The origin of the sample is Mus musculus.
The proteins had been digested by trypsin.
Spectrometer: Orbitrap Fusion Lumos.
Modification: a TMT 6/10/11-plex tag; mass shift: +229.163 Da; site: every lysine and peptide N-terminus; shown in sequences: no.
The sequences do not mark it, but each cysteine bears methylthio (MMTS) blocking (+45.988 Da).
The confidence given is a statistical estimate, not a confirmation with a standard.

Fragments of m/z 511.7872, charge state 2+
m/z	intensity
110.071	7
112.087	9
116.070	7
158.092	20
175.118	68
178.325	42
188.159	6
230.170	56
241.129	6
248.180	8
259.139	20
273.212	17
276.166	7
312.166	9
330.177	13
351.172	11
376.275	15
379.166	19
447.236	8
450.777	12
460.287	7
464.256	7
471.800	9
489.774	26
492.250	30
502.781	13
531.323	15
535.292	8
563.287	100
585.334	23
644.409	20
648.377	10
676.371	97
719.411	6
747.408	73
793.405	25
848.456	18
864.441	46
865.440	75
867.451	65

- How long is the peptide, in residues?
  Number of residues: 7.

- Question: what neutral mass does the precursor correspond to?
  From (m/z − 1.00728) × 2 we get 1021.560 Da.

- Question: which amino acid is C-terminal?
  Arginine, R.

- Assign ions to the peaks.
  175.118 [y_1+ +R], 276.166 [y_2+ +T], 460.287 [y_4+ +LA], 531.323 [y_5+ +A], 644.409 [y_6+ +L], 379.166 [b_1+ +C], 492.250 [b_2+ +L], 563.287 [b_3+ +A], 676.371 [b_4+ +L], 747.408 [b_5+ +A], 848.456 [b_6+ +T], 158.092 [y_1-NH3+], 259.139 [y_2-NH3+], 330.177 [y_3-NH3+], 351.172 [a_1+], 464.256 [a_2+], 535.292 [a_3+], 648.377 [a_4+], 719.411 [a_5+], 502.781 [precursor-H2O++], 112.087 [imm. R-NH3], 230.170 [tag ion]

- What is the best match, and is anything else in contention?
  CLALATR - 99%